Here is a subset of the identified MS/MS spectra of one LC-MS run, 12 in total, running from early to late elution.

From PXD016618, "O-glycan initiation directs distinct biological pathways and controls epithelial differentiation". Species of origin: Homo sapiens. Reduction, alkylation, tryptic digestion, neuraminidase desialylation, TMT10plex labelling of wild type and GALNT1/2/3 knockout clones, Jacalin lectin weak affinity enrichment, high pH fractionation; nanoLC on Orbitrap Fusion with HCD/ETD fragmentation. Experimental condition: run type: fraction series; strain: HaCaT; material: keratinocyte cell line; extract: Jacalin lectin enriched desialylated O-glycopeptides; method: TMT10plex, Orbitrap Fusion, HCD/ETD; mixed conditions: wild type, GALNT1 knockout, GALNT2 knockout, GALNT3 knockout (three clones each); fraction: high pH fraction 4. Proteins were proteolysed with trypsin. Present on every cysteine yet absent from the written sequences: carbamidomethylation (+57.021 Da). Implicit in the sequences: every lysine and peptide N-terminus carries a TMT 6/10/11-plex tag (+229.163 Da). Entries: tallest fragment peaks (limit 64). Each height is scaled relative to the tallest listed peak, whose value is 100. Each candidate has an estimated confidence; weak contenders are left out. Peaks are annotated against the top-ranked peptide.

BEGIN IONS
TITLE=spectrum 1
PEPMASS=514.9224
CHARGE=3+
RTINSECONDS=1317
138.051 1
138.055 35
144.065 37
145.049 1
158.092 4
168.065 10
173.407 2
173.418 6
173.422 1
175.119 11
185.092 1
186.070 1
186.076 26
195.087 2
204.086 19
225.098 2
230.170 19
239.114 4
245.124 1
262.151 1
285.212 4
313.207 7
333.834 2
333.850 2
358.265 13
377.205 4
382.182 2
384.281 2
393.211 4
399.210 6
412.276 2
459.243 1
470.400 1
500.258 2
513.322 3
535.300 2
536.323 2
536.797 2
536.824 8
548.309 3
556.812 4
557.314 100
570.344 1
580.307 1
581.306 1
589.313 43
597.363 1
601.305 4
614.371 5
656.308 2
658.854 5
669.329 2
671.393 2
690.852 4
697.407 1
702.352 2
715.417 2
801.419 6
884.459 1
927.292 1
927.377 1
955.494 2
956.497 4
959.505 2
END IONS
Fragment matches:
ox HexNAc fragment 138.06
ox HexNAc fragment 144.07
y1-NH3 158.09
ox HexNAc-2H2O 168.07
y1 175.12
ox HexNAc-H2O 186.08
ox HexNAc 204.09
internal-HS 225.10
intact tag 230.17
internal-TH 239.11
y2-NH3 245.12
y2 262.15
b1 377.21
y3-NH3 382.18
Y0+++ 393.21
y3 399.21
b2-CH4SO 412.28
y4 500.26
b3-CH4SO 513.32
Y0++ 589.31
y5 601.31
b4-CH4SO 614.37
Y1++ 690.85
y6 702.35
b5-CH4SO 715.42
y7 801.42
Plausible peptides: {"M[+15.9949]VTTTHSR plus O-linked sugar of composition HexNAc1Hex1 (+365.132 Da), site not determined": "fairly high, 90%"}
Neutral mass: 1541.745 Da

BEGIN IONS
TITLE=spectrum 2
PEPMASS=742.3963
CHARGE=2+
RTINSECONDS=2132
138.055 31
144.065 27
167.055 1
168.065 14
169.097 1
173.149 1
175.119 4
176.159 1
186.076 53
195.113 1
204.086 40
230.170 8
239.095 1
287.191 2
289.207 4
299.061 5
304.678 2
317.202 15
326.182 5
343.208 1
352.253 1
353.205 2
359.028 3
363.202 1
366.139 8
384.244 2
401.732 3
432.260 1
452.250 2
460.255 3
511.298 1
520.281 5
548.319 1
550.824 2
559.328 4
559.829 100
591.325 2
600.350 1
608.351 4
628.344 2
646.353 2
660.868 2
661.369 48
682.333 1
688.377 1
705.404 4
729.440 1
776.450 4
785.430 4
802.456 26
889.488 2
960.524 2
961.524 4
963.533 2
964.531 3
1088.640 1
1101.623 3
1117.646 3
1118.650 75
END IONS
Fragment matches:
ox HexNAc fragment 138.06
ox HexNAc fragment 144.07
ox HexNAc-2H2O 168.07
internal-PA 169.10
y1 175.12
ox HexNAc-H2O 186.08
internal-PP 195.11
ox HexNAc 204.09
intact tag 230.17
a1 289.21
y6++ 304.68
b1 317.20
y3-NH3 326.18
y3 343.21
y7++ 353.21
internal-PPPA 363.20
ox HexHexNAc 366.14
y8++ 401.73
internal-PPPPA 460.26
Y0++ 559.83
y6-NH3 591.33
Y1++ 661.37
y7-NH3 688.38
b6 776.45
y8-NH3 785.43
y8 802.46
Y0 1118.65
Plausible peptides: {"S[+365.1322]PPPPAPAR": "fairly high, 90%"}
Modified residues: O-linked sugar of composition HexNAc1Hex1 on S1; Mass error: +0.8 ppm; Explained intensity: 87%; Cleavages seen: 5 of 8; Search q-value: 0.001; Source protein: Beta-1,3-galactosyltransferase 6 (B3GALT6, Q96L58); Location: 46-54; Neutral mass: 1482.778 Da

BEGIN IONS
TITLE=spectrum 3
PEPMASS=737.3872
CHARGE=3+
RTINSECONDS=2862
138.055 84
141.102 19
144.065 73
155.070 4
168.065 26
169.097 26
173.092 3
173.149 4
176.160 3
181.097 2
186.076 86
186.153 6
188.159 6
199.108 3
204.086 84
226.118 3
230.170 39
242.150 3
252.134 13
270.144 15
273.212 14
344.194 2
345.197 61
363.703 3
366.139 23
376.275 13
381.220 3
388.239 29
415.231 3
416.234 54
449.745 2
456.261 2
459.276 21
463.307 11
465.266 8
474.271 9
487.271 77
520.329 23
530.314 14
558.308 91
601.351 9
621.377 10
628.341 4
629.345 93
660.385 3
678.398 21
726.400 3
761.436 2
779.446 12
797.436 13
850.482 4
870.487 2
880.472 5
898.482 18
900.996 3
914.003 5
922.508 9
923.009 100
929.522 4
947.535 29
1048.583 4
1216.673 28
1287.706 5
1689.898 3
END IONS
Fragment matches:
ox HexNAc fragment 138.06
internal-AP-CO 141.10
ox HexNAc fragment 144.07
ox HexNAc-2H2O 168.07
internal-AP 169.10
internal-AT 173.09
internal-TP-H2O 181.10
ox HexNAc-H2O 186.08
internal-TP 199.11
ox HexNAc 204.09
intact tag 230.17
internal-PAT-H2O 252.13
internal-PAT 270.14
b1 345.20
ox HexHexNAc 366.14
y1 376.28
y6-H2O++ 381.22
a2 388.24
b2 416.23
a3 459.28
y2 463.31
y8-H2O++ 465.27
y8++ 474.27
b3 487.27
y3 520.33
a4 530.31
b4 558.31
a5 601.35
y4 621.38
b5 629.35
y5-H2O 660.39
y5 678.40
b6 726.40
y6-H2O 761.44
y6 779.45
b7 797.44
y7 850.48
a8 870.49
b8-H2O 880.47
b8 898.48
Y0++ 923.01
y8-H2O 929.52
y8 947.54
y9 1048.58
y11 1216.67
y12 1287.71
Plausible peptides: {"DAAAAPATPATGTGSK with O-linked sugar of composition HexNAc1Hex1 (+365.132 Da) (unlocalised)": "fairly high, 90%"}
Neutral mass: 2209.140 Da

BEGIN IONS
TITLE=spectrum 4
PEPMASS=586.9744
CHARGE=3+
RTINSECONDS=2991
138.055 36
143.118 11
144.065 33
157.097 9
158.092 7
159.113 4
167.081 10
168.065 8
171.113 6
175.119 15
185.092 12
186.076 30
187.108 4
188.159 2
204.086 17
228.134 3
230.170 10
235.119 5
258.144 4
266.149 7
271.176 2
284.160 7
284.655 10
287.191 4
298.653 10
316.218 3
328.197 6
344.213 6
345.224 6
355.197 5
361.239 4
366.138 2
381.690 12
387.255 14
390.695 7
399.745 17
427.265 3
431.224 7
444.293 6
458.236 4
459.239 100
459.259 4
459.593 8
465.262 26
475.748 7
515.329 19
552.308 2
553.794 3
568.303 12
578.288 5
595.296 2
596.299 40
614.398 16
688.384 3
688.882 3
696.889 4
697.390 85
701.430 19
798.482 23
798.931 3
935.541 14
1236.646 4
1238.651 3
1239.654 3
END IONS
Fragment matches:
ox HexNAc fragment 138.06
internal-VA-CO 143.12
ox HexNAc fragment 144.07
internal-VG 157.10
y1-NH3 158.09
internal-SV-CO 159.11
internal-PS-H2O 167.08
ox HexNAc-2H2O 168.07
internal-VA 171.11
y1 175.12
internal-PS 185.09
ox HexNAc-H2O 186.08
internal-SV 187.11
ox HexNAc 204.09
internal-AVG 228.13
intact tag 230.17
internal-HP 235.12
internal-SVA 258.14
internal-PSV-H2O 266.15
y2-NH3 271.18
internal-PSV 284.16
b1 287.19
b4++ 298.65
a2 316.22
y3-NH3 328.20
b2 344.21
y3 345.22
internal-PSVA 355.20
ox HexHexNAc 366.14
b6-H2O++ 381.69
b6++ 390.70
y8++ 399.75
y4-NH3 427.27
b7-H2O++ 431.22
y4 444.29
b3 459.24
Y0+++ 465.26
b8++ 475.75
y5 515.33
b10++ 553.79
a4 568.30
b4-H2O 578.29
b4 596.30
y6 614.40
Y0++ 697.39
y7 701.43
y8 798.48
Y1++ 798.93
y9 935.54
Plausible peptides: {"GGDHPS[+365.1322]VAVGIR": "fairly high, 90%"}
Modified residues: O-linked sugar of composition HexNAc1Hex1 on S6; Mass error: +0.9 ppm; Explained intensity: 91%; Cleavages seen: 11 of 11; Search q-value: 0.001; Source protein: Alpha-1,6-mannosyl-glycoprotein 2-beta-N-acetylglucosaminyltransferase (MGAT2, Q10469); Location: 54-65; Neutral mass: 1757.901 Da

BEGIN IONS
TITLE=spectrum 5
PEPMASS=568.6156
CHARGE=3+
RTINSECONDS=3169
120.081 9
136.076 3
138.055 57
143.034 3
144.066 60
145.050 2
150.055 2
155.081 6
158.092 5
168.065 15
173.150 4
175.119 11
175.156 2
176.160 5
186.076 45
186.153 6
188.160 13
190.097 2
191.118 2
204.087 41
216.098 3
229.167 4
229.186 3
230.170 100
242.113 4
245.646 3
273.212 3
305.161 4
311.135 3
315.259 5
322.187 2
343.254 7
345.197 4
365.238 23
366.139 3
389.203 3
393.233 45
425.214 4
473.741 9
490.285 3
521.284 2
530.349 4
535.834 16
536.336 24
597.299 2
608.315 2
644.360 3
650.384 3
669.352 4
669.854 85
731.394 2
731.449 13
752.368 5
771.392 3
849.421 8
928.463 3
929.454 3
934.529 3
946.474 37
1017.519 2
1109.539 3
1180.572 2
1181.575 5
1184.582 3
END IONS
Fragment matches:
imm. F 120.08
imm. Y 136.08
ox HexNAc fragment 138.06
ox HexNAc fragment 144.07
internal-PG 155.08
y1-NH3 158.09
ox HexNAc-2H2O 168.07
y1 175.12
ox HexNAc-H2O 186.08
ox HexNAc 204.09
internal-SQ 216.10
intact tag 230.17
internal-PGS 242.11
y2-NH3 305.16
y2 322.19
a1 365.24
ox HexHexNAc 366.14
b1 393.23
y8++ 425.21
y9++ 473.74
b2 490.29
y4 521.28
y5 608.32
b4 644.36
Y0++ 669.85
b5 731.39
y7 752.37
Y1++ 771.39
y8 849.42
b7-NH3 929.45
b7 946.47
b8 1017.52
Plausible peptides: {"YPPGSSQAFR with O-linked sugar of composition HexNAc1Hex1 (+365.132 Da); the site is not settled": "fairly high, 90%"}
Neutral mass: 1702.825 Da

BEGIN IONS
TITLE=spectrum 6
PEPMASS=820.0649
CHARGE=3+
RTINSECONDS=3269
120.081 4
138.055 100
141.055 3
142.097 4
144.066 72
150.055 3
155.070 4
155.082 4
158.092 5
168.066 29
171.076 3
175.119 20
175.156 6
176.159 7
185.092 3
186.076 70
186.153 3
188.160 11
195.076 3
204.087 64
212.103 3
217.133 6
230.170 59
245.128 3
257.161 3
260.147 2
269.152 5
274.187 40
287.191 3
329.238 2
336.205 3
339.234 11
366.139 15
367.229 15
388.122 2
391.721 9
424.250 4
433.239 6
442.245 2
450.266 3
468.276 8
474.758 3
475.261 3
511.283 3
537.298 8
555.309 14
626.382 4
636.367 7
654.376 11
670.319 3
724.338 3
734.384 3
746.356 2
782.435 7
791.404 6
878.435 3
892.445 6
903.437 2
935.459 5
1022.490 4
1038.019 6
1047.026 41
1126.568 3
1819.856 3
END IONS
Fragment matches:
imm. F 120.08
ox HexNAc fragment 138.06
ox HexNAc fragment 144.07
internal-GP 155.08
y1-NH3 158.09
ox HexNAc-2H2O 168.07
y1 175.12
ox HexNAc-H2O 186.08
ox HexNAc 204.09
internal-PF-CO 217.13
intact tag 230.17
internal-PF 245.13
y2-NH3 257.16
b3-H2O++ 269.15
y2 274.19
a1 339.23
ox HexHexNAc 366.14
b1 367.23
b5++ 391.72
b6-H2O++ 433.24
b6++ 442.25
b2-H2O 450.27
b2 468.28
b3-H2O 537.30
b3 555.31
a4 626.38
b4-H2O 636.37
b4 654.38
y6 734.38
b5 782.44
y7 791.40
y8 878.44
y9 935.46
y10 1022.49
Y0++ 1047.03
b16 1819.86
Plausible peptides: {"HTSVQTTSSGSGPFTDVR + O-linked sugar of composition HexNAc1Hex1 (+365.132 Da) (site open)": "fairly high, 90%"}
Neutral mass: 2457.173 Da

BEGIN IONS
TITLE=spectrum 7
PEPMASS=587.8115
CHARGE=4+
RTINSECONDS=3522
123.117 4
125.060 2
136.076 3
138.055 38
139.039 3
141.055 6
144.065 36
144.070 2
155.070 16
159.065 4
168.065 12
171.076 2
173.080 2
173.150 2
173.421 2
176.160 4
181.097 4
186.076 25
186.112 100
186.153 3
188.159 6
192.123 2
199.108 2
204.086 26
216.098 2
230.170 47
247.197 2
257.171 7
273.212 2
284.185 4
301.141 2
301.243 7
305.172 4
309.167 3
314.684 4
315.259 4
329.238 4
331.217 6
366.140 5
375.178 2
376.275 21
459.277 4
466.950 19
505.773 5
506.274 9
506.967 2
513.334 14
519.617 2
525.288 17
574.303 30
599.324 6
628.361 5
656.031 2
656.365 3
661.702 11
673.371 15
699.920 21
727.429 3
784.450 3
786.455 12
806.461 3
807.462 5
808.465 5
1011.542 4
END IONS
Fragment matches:
ox HexNAc fragment 138.06
ox HexNAc fragment 144.07
ox HexNAc-2H2O 168.07
internal-PT-H2O 181.10
ox HexNAc-H2O 186.08
internal-PT 199.11
ox HexNAc 204.09
internal-SQ 216.10
intact tag 230.17
y2++ 257.17
y3++ 314.68
b1 331.22
ox HexHexNAc 366.14
y1 376.28
b2 459.28
y2 513.33
b3 574.30
y9++ 599.32
y3 628.36
Y0+++ 661.70
b4 673.37
y4 727.43
y5 784.45
b5 786.46
Plausible peptides: {"TQDVLPTSQGVDHK, carrying O-linked sugar of composition HexNAc1Hex1 (+365.132 Da) at an undetermined site": "fairly high, 90%"}
Neutral mass: 2347.217 Da

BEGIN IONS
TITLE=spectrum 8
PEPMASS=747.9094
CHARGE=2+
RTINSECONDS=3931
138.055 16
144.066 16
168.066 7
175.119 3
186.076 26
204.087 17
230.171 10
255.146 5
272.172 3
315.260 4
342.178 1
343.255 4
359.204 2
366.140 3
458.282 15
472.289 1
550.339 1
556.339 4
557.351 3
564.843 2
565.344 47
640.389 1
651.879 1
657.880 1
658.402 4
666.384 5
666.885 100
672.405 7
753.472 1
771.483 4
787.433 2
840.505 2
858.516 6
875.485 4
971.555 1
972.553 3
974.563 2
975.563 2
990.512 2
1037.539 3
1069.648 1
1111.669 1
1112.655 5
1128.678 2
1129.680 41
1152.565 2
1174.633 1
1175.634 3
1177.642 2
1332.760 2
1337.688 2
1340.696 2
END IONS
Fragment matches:
ox HexNAc fragment 138.06
ox HexNAc fragment 144.07
ox HexNAc-2H2O 168.07
y1 175.12
ox HexNAc-H2O 186.08
ox HexNAc 204.09
intact tag 230.17
y2-NH3 255.15
y2 272.17
a1 315.26
y3-NH3 342.18
b1 343.26
y3 359.20
ox HexHexNAc 366.14
b2 458.28
y4 472.29
b3 557.35
Y0++ 565.34
b4-H2O 640.39
b4 658.40
Y1++ 666.89
y6 672.41
b5-H2O 753.47
b5 771.48
y7 787.43
b6-H2O 840.51
b6 858.52
Y0 1129.68
Y1 1332.76
Plausible peptides: {"IDVTLSPR plus O-linked sugar of composition HexNAc1Hex1 (+365.132 Da), site not determined": "fairly high, 90%"}
Neutral mass: 1493.804 Da

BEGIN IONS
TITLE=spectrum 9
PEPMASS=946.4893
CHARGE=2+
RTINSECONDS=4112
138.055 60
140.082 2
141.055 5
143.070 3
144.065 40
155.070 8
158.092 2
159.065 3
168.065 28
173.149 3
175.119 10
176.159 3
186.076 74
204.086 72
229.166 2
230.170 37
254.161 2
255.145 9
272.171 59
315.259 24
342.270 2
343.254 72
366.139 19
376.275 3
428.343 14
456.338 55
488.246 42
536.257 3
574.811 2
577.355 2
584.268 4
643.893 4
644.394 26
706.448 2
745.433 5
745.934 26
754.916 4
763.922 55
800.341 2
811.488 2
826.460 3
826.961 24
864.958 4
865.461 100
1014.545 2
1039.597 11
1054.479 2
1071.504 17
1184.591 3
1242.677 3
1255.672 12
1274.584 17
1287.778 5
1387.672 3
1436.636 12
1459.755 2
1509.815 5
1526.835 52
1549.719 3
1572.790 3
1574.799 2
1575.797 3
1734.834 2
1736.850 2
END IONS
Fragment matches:
ox HexNAc fragment 138.06
ox HexNAc fragment 144.07
y1-NH3 158.09
ox HexNAc-2H2O 168.07
y1 175.12
ox HexNAc-H2O 186.08
ox HexNAc 204.09
intact tag 230.17
y2-H2O 254.16
y2-NH3 255.15
y2 272.17
a1 315.26
b1 343.25
ox HexHexNAc 366.14
a2 428.34
b2 456.34
y4 488.25
y10++ 536.26
internal-PGSNLD 584.27
Y0++ 763.92
b6 811.49
Y1++ 865.46
b8 1039.60
y10-NH3 1054.48
y10 1071.50
y11 1184.59
b10 1255.67
Y0 1526.84
Plausible peptides: {"LIPGSNLDSEPR and O-linked sugar of composition HexNAc1Hex1 (+365.132 Da), position not fixed by the fragments": "fairly high, 90%"}
Neutral mass: 1890.964 Da

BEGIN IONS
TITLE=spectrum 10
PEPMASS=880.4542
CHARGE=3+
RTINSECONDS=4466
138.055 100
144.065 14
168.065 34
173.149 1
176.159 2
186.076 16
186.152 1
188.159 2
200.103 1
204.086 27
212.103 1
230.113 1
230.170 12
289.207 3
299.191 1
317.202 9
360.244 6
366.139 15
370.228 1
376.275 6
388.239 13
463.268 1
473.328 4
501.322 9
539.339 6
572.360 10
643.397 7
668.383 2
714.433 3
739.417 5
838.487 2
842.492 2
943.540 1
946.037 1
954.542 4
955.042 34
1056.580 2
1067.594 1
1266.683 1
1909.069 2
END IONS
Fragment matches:
ox HexNAc fragment 138.06
ox HexNAc fragment 144.07
ox HexNAc-2H2O 168.07
ox HexNAc-H2O 186.08
internal-AQ 200.10
ox HexNAc 204.09
internal-QT-H2O 212.10
internal-QT 230.11
intact tag 230.17
a1 289.21
b1 317.20
a2 360.24
ox HexHexNAc 366.14
b2-H2O 370.23
y1 376.28
b2 388.24
a3 473.33
b3 501.32
y2 539.34
b4 572.36
b5 643.40
y3 668.38
b6 714.43
y4 739.42
y5 838.49
b7 842.49
b8 943.54
Y0++ 955.04
Y1++ 1056.58
y7 1067.59
y9 1266.68
Y0 1909.07
Plausible peptides: {"SALAAAQTQVAEYK, carrying O-linked sugar of composition HexNAc2Hex2 (+730.264 Da) at an undetermined site": "fairly high, 90%"}
Neutral mass: 2638.341 Da

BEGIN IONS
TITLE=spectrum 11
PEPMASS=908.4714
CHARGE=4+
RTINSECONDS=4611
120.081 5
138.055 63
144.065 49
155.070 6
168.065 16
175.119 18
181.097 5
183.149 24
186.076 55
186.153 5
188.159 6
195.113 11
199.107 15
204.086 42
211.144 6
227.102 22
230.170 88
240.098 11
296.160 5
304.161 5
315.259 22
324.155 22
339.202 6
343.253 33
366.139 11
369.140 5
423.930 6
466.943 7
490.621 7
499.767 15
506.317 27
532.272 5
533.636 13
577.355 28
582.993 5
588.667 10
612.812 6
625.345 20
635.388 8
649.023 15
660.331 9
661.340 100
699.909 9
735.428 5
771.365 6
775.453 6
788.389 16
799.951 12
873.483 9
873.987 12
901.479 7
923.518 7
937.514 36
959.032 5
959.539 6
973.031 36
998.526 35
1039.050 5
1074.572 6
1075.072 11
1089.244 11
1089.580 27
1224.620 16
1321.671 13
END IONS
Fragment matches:
imm. F 120.08
ox HexNAc fragment 138.06
ox HexNAc fragment 144.07
ox HexNAc-2H2O 168.07
y1 175.12
internal-PT-H2O 181.10
internal-PI-CO 183.15
ox HexNAc-H2O 186.08
internal-PP 195.11
internal-PT 199.11
ox HexNAc 204.09
internal-PI 211.14
internal-PE 227.10
intact tag 230.17
y2 304.16
a1 315.26
internal-PPE 324.16
internal-PIQ 339.20
b1 343.25
ox HexHexNAc 366.14
b7+++ 423.93
b8+++ 466.94
b9+++ 490.62
y8++ 499.77
b2 506.32
y4 532.27
b10+++ 533.64
b3 577.36
y10++ 612.81
b12+++ 625.35
b7++ 635.39
b13+++ 649.02
y5 660.33
y11++ 661.34
b8++ 699.91
b9++ 735.43
y6-NH3 771.37
b5 775.45
y6 788.39
b10++ 799.95
b11++ 873.48
b11++ M+1 873.99
y7 901.48
b12++ 937.51
b13++ 973.03
y8 998.53
Y0+++ 1089.24
Y0+++ M+1 1089.58
y10 1224.62
y11 1321.67
Plausible peptides: {"LYAPT[+365.1322]HKEAEFQAPPEPIQQEVER": "fairly high, 90%"}
Modified residues: O-linked sugar of composition HexNAc1Hex1 on T5; Mass error: +1.6 ppm; Explained intensity: 92%; Cleavages seen: 19 of 23; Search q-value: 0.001; Source protein: Golgi integral membrane protein 4 (GOLIM4, O00461); Location: 304-327; Neutral mass: 3629.856 Da

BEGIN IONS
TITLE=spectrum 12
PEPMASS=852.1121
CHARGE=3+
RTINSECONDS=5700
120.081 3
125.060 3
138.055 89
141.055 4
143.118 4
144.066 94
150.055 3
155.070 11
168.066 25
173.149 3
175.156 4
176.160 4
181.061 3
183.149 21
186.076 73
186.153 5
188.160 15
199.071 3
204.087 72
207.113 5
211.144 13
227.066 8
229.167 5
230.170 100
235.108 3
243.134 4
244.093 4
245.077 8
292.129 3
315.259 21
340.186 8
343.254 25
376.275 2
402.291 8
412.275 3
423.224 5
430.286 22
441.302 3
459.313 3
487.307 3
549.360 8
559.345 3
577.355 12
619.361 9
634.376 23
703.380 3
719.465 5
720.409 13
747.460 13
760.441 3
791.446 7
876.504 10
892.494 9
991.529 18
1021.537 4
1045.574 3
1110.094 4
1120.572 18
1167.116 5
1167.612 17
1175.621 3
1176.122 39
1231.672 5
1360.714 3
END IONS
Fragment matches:
imm. F 120.08
ox HexNAc fragment 138.06
ox HexNAc fragment 144.07
ox HexNAc-2H2O 168.07
internal-PL-CO 183.15
ox HexNAc-H2O 186.08
ox HexNAc 204.09
internal-SF-CO 207.11
internal-PL 211.14
intact tag 230.17
internal-SF 235.11
internal-LE 243.13
y2-H2O 244.09
y2-NH3 245.08
internal-SFG 292.13
a1 315.26
internal-EPL 340.19
b1 343.25
a2 402.29
b2-H2O 412.28
b2 430.29
internal-TK-H2O 441.30
internal-TK 459.31
internal-KE 487.31
a3 549.36
b3-H2O 559.35
b3 577.36
y3 619.36
b4 634.38
y4-NH3 703.38
a5 719.47
y4 720.41
b5 747.46
y5 791.45
b6 876.50
y6 892.49
b7 991.53
y7 1021.54
b15++ 1045.57
b16++ 1110.09
b8 1120.57
Y0++ 1176.12
y9 1231.67
y10 1360.71
Plausible peptides: {"LSFGLEDEPLETATKEN and O-linked sugar of composition HexNAc1 (+203.079 Da), position not fixed by the fragments": "fairly high, 90%"}
Neutral mass: 2553.314 Da